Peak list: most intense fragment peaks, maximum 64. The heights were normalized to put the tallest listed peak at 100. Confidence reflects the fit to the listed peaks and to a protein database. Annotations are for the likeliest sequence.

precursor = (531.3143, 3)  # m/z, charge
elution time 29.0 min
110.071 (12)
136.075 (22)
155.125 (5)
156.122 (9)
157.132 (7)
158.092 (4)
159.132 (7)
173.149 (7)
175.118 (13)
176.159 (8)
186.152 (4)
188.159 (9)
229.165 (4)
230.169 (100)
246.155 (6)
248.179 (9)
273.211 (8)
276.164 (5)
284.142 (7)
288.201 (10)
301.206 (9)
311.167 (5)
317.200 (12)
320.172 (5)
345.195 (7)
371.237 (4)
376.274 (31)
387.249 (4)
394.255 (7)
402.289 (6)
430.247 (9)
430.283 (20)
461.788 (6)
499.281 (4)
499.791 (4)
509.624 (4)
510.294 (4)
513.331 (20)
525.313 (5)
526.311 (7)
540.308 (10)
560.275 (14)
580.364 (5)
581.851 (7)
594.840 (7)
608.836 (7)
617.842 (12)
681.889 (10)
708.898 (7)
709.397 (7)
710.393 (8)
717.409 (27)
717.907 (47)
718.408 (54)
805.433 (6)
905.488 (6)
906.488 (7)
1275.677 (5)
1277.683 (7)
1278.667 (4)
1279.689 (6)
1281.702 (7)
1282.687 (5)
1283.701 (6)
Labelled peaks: 376.274 -> y1, 513.331 -> y2, 805.433 -> y4, 581.851 -> y5^2, 301.206 -> b1, 430.247 -> b2, 394.255 -> b3^2, 540.308 -> b5^2, 608.836 -> b6^2, 273.211 -> a1, 525.313 -> parent-H2O^3, 110.071 -> immonium H, 136.075 -> immonium Y, 230.169 -> whole tag
Putative peptide: (tmt)-AEK(tmt)YEHK(tmt) (very strong)
Calculated monoisotopic mass: 1590.9338 Da; Cleavages seen: 5 of 6; Precursor neutral mass: 1590.921 Da

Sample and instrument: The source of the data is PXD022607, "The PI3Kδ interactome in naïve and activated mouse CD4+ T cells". The analysed material came from Mus musculus. Sample conditions: material: CD4+ T cell blasts; extract: streptavidin affinity purification; mixed: p110δ-AviTag vs control pull-down, unstimulated vs TCR-stimulated. Proteolysis was carried out with trypsin. The instrument was Q Exactive Plus, and the fragmentation method was HCD.